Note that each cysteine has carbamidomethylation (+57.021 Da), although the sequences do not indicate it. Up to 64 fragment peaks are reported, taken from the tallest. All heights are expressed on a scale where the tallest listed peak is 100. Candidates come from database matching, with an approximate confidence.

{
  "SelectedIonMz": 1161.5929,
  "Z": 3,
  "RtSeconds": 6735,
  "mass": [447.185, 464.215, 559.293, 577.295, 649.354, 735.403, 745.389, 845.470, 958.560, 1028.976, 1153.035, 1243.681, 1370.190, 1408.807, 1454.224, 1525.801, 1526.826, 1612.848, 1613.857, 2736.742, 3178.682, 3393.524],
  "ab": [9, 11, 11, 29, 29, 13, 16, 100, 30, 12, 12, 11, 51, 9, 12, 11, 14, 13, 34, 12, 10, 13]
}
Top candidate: QTYALPAPPDLSGGAGTSSVSGPQGDILPVSNSTLK [90%]
Modifications: none | Formula: C151H244N40O54 | Monoisotopic mass: 3481.7577 Da | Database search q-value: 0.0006 | Organism: Escherichia coli | Measured neutral mass: 3481.757 Da
Fragment ions: 845.470 [y8], 958.560 [y9], 577.295 [b5], 649.354 [y6], 745.389 [b7], 1612.848 [y16], 1525.801 [y15], 1243.681 [y12], 464.215 [b4], 559.293 [b5-H2O], 447.185 [b4-NH3]

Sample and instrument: Species listed for the study: Escherichia coli and Bacillus subtilis subsp. subtilis 6051-HGW. Sample details: strain: K12; material: cells; medium: M9 minimal medium with glucose; treatment: glucose-2-13C labeling; dose: 0% 13C2 glucose (natural abundance). Digest: trypsin. MS2 spectra: HCD, acquired on Q Exactive Plus.